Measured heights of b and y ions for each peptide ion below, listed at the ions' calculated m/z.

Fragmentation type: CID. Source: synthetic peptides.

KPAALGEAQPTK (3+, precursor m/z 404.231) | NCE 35
{147.113, 130} <y1+>; {173.110, 80} <y3++>; {226.155, 70} <b2+>; {237.140, 60} <y4++>; {241.160, 90} <b5++>; {248.160, 30} <y2+>; {269.671, 80} <b6++>; {272.658, 250} <y5++>
{297.192, 50} <b3+>; {334.192, 410} <b7++>; {337.179, 150} <y6++>; {345.213, 999} <y3+>; {365.690, 529} <y7++>; {368.229, 649} <b4+>; {369.711, 549} <b8++>; {422.232, 100} <y8++>
{433.740, 809} <b9++>; {457.751, 60} <y9++>; {473.272, 539} <y4+>; {481.313, 639} <b5+>; {482.267, 280} <b10++>; {493.269, 130} <y10++>; {532.790, 320} <b11++>; {538.335, 250} <b6+>
{541.796, 130} <y11++>; {544.309, 669} <y5+>; {667.377, 230} <b7+>; {673.352, 110} <y6+>; {730.373, 120} <y7+>; {738.414, 90} <b8+>; {866.473, 20} <b9+>

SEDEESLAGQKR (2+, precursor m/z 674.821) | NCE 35
{217.082, 80} <b2+>; {303.214, 110} <y2+>; {332.109, 150} <b3+>; {380.227, 70} <y7++>; {431.272, 100} <y3+>; {444.749, 170} <y8++>; {461.151, 110} <b4+>; {488.294, 829} <y4+>
{509.270, 569} <y9++>; {559.331, 999} <y5+>; {566.783, 719} <y10++>; {587.765, 20} <b11++>; {590.194, 110} <b5+>; {631.305, 150} <y11++>; {759.447, 829} <y7+>; {790.310, 50} <b7+>
{861.347, 80} <b8+>; {888.490, 509} <y8+>; {918.369, 30} <b9+>; {1017.532, 120} <y9+>; {1046.427, 50} <b10+>; {1132.559, 160} <y10+>; {1174.522, 60} <b11+>

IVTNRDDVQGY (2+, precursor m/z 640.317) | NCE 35
{182.081, 10} <y1+>; {213.160, 91} <b2+>; {239.103, 212} <y2+>; {314.207, 40} <b3+>; {350.193, 111} <b6++>; {367.161, 252} <y3+>; {426.696, 20} <y7++>; {457.241, 50} <b8++>
{466.230, 101} <y4+>; {521.270, 999} <b9++>; {534.241, 333} <y9++>; {549.781, 626} <b10++>; {581.257, 293} <y5+>; {583.775, 50} <y10++>; {584.352, 121} <b5+>; {696.284, 50} <y6+>
{699.378, 61} <b6+>; {814.405, 192} <b7+>; {852.385, 40} <y7+>; {913.474, 959} <b8+>; {966.428, 71} <y8+>; {1041.532, 646} <b9+>; {1067.475, 596} <y9+>; {1098.554, 81} <b10+>
{1166.544, 20} <y10+>

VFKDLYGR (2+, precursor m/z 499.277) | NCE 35
{175.119, 50} <y1+>; {232.140, 50} <y2+>; {247.144, 90} <b2+>; {254.648, 20} <y4++>; {375.239, 50} <b3+>; {376.208, 949} <y6++>; {395.204, 170} <y3+>; {449.743, 649} <y7++>
{490.266, 609} <b4+>; {508.288, 290} <y4+>; {603.350, 70} <b5+>; {623.315, 999} <y5+>; {751.410, 729} <y6+>; {766.413, 50} <b6+>; {823.435, 40} <b7+>; {898.478, 50} <y7+>

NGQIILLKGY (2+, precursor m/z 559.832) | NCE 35
{172.072, 10} <b2+>; {182.081, 140} <y1+>; {239.103, 350} <y2+>; {300.130, 400} <b3+>; {367.198, 999} <y3+>; {413.214, 500} <b4+>; {440.784, 60} <b8++>; {469.295, 160} <b9++>
{474.300, 90} <y8++>; {480.282, 430} <y4+>; {502.811, 50} <y9++>; {526.298, 280} <b5+>; {593.366, 559} <y5+>; {639.382, 280} <b6+>; {706.450, 839} <y6+>; {752.466, 589} <b7+>
{819.534, 410} <y7+>; {880.561, 390} <b8+>; {937.583, 190} <b9+>; {947.592, 40} <y8+>; {1004.614, 10} <y9+>

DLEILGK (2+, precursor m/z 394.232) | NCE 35
{147.113, 20} <y1+>; {204.134, 180} <y2+>; {229.118, 260} <b2+>; {317.218, 130} <y3+>; {336.718, 40} <y6++>; {358.161, 110} <b3+>; {430.302, 280} <y4+>; {471.245, 80} <b4+>
{559.345, 999} <y5+>; {584.329, 110} <b5+>; {641.350, 20} <b6+>; {672.429, 20} <y6+>

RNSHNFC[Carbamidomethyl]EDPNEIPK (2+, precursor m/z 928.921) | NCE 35
{357.250, 40} <y3+>; {358.183, 20} <b3+>; {486.292, 10} <y4+>; {495.242, 30} <b4+>; {609.285, 20} <b5+>; {629.257, 20} <b10++>; {686.278, 40} <b11++>; {697.388, 629} <y6+>
{750.800, 410} <b12++>; {756.354, 40} <b6+>; {793.849, 50} <y13++>; {807.342, 310} <b13++>; {812.415, 40} <y7+>; {850.870, 10} <y14++>; {855.868, 30} <b14++>; {916.384, 10} <b7+>
{1045.427, 90} <b8+>; {1101.488, 10} <y9+>; {1160.454, 999} <b9+>; {1257.507, 10} <b10+>; {1500.592, 80} <b12+>; {1586.690, 20} <y13+>; {1613.676, 210} <b13+>